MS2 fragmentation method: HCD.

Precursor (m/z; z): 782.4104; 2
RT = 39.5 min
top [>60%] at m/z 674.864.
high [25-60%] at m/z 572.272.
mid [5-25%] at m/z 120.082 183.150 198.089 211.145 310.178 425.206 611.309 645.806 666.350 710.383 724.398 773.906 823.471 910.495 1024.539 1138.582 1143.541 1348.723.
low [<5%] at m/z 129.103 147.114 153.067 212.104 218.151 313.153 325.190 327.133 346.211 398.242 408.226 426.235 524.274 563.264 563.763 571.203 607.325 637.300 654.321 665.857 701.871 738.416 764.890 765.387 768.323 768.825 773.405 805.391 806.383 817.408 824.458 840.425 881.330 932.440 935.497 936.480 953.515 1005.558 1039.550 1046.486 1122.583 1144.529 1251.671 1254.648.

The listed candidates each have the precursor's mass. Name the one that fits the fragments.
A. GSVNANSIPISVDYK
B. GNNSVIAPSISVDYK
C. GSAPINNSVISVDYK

C, that is, GSAPINNSVISVDYK. In terms of matched b and y ions, the counts are 10 for A, 9 for B and 20 for C.

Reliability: 99%
Peak annotations: y1-18 = 129.10, y1 = 147.11, int PI-28 = 183.15, b3-18 = 198.09, int PI = 211.15, y2 = 310.18, b4 = 313.15, int PIN = 325.19, a5 = 398.24, b5-18 = 408.23, y3 = 425.21, b5 = 426.24, y4 = 524.27, y5 = 611.31, b7-17 = 637.30, b7 = 654.32, y12-18^2 = 665.86, y12-17^2 = 666.35, y12^2 = 674.86, y13-17^2 = 701.87, y13^2 = 710.38, y6 = 724.40, precursor-18^2 = 773.41, y7 = 823.47, b9 = 840.43, y8 = 910.50, b10-18 = 935.50, b10-17 = 936.48, b10 = 953.52, y9 = 1024.54, b12-17 = 1122.58, y10 = 1138.58, y11 = 1251.67, b13 = 1254.65, y12 = 1348.72